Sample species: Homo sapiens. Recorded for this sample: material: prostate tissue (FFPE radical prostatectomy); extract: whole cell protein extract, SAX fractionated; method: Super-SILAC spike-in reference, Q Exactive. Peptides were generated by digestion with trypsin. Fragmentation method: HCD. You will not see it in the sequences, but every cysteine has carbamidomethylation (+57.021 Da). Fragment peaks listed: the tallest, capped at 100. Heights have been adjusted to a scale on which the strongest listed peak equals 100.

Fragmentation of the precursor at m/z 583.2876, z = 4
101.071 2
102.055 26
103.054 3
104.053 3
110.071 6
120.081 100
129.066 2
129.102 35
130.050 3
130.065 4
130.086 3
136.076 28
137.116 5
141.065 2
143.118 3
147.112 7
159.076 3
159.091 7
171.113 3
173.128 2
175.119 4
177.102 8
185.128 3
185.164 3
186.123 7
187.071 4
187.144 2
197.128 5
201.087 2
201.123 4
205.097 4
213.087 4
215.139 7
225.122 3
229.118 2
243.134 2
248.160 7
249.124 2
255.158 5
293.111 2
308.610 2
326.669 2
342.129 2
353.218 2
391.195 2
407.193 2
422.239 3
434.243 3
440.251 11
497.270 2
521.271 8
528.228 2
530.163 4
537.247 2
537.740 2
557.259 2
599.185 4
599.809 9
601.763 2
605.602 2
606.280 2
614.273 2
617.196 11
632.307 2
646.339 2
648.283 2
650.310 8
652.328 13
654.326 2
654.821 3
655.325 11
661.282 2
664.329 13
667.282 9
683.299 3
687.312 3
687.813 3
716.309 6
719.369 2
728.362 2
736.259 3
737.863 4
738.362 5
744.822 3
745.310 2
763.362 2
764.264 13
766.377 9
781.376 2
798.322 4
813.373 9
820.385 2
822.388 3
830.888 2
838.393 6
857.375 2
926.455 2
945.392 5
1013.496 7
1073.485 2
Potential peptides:
- ELKSPDEGFEGKSLYESWTK (confidence 99%)
Mods: none | Chemical formula: C105H156N24O36 | Error: +4.2 ppm | Explained intensity: 69% | Cleavages seen: 14 of 19 | Neutral mass: 2329.121 Da | Order not shown by the fragments: E1-L2, K3-D6, G11-K12
Peak assignments: y1 +K at 147.112 | y2 +T at 248.160 | y3 +W at 434.243 | y4 +S at 521.271 | y5 +E at 650.310 | y6 +Y at 813.373 | y6^2+ at 407.193 | y7 +L at 926.455 | y8 +S at 1013.496 | y10^2+ +GK at 599.809 | y11^2+ +E at 664.329 | y12^2+ +F at 737.863 | y13^2+ +G at 766.377 | y14^2+ +E at 830.888 | b2 +EL at 243.134 | y1-H2O at 129.102 | y1-NH3 at 130.086 | y5-H2O at 632.307 | y11-H2O^2+ at 655.325 | y14-NH3^2+ at 822.388 | b2-H2O at 225.122 | b3-H2O at 353.218 | b4-H2O at 440.251 | b6-H2O at 652.328 | b6-H2O^2+ at 326.669 | b7-H2O at 781.376 | b7-H2O^2+ at 391.195 | b8-H2O at 838.393 | a1 at 102.055 | a2 at 215.139 | EG-CO internal at 159.076 | SL-CO internal at 173.128 | GF-CO internal at 177.102 | GK internal at 186.123 | EG internal at 187.071 | SL internal at 201.123 | GF internal at 205.097 | PD internal at 213.087 | YE internal at 293.111 | PDE internal at 342.129 | imm. F at 120.081 | imm. Y at 136.076 | imm. W at 159.091 | y12^2+ iso1 at 738.362